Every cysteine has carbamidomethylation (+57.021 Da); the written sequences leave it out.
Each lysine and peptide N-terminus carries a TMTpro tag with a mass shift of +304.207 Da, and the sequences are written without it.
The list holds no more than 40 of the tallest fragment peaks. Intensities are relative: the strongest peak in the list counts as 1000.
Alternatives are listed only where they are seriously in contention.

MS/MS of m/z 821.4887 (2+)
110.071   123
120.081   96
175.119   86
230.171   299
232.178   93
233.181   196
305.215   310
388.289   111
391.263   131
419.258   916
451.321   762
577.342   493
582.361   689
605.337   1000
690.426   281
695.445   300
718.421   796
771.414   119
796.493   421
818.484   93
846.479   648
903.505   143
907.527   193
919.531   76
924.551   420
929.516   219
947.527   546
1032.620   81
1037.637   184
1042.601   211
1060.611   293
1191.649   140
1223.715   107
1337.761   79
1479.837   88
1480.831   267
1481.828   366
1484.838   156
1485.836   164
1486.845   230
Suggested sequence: NWIQTIMK
Estimated probability: 99%
Not ruled out: none
Mods: only the fixed ones | Formula: C63[13C]14H126N14[15N]4O18S | Calculated monoisotopic mass: 1640.9569 Da | Species: Homo sapiens
Identified fragments:
451.32 → y1
582.36 → y2
695.45 → y3
796.49 → y4
924.55 → y5
1037.64 → y6
1223.72 → y7
419.26 → b1
605.34 → b2
718.42 → b3
846.48 → b4
947.53 → b5
1060.61 → b6
1191.65 → b7
907.53 → y5-NH3
929.52 → b5-H2O
1042.60 → b6-H2O
391.26 → a1
577.34 → a2
690.43 → a3
818.48 → a4
919.53 → a5
1032.62 → a6
305.22 → tag ion

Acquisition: Material from Homo sapiens was analysed. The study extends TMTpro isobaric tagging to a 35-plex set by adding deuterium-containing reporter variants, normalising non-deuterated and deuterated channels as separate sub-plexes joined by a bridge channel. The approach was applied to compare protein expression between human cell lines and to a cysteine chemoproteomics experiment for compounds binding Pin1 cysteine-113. Conditions of this sample: material: cells. The peptides result from digestion with trypsin. Dissociation method: HCD.